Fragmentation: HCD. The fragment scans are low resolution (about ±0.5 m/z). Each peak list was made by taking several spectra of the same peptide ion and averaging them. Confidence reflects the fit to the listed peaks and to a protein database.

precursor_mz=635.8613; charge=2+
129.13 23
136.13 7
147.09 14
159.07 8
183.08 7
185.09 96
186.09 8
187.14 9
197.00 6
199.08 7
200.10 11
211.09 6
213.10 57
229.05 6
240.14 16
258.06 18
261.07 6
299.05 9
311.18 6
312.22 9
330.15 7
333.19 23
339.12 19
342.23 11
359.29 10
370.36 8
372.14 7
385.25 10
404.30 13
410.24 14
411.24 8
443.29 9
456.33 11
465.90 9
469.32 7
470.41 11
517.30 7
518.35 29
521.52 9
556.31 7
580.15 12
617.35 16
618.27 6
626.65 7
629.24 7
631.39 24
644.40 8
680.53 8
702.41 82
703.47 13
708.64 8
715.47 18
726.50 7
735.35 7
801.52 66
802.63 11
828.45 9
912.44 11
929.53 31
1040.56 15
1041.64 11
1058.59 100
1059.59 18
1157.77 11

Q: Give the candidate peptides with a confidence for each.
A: LVEQVALNAWK
Confidence: 99%

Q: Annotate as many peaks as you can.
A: {"y1": 147.09, "y2": 333.19, "y3": 404.30, "y4": 518.35, "y5": 631.39, "y6": 702.41, "y7": 801.52, "y8": 929.53, "y9": 1058.59, "y10": 1157.77, "b2": 213.10, "b3": 342.23, "b4": 470.41, "y1-H2O": 129.13, "y9-H2O": 1040.56, "b7-H2O": 735.35, "a2": 185.09, "immonium W": 159.07, "y6 iso1": 703.47, "y7 iso1": 802.63, "y9-H2O iso1": 1041.64, "y9 iso1": 1059.59}

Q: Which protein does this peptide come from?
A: DNA polymerase III subunit tau (dnaX, P06710), residues 535 to 545.

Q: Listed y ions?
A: y1, y2, y3, y4, y5, y6, y7, y8, y9 and y10.

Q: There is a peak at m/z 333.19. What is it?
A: m/z 333.19 is labelled y2, which refers to the last 2 residues (WK), charge 1+.

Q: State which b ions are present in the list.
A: b2, b3 and b4.